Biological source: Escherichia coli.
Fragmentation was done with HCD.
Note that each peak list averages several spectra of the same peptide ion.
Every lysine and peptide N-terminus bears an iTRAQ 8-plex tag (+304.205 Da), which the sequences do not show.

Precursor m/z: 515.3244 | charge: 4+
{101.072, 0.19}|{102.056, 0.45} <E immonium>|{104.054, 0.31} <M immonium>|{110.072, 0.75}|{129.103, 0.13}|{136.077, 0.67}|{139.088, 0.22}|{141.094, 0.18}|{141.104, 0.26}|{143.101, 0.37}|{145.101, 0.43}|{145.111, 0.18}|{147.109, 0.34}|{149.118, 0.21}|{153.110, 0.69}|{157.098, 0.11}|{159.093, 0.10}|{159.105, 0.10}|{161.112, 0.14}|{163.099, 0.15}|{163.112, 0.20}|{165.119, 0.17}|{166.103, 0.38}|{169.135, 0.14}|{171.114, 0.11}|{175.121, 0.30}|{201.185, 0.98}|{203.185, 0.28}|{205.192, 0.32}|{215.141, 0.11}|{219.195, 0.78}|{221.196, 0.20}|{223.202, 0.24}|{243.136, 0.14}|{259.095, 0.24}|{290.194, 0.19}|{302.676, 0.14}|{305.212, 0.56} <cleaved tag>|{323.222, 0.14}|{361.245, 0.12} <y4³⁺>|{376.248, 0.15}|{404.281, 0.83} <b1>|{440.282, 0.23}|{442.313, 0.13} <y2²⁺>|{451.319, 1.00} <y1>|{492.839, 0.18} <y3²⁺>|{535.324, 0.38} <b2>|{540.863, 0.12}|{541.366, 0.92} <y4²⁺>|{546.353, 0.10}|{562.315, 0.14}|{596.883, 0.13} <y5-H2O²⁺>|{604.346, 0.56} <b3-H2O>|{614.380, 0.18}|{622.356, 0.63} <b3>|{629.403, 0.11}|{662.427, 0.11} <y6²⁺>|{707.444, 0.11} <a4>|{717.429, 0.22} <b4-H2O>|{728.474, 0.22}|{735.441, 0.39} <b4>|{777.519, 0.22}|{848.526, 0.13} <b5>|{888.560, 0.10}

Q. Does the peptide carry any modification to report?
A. Nope.

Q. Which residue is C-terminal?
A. Lysine, K.

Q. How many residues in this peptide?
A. It contains 10 residues.

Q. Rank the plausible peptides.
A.
- VMSLLEPTKK, firm, 99%

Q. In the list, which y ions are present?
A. y1, y2, y3, y4 and y6.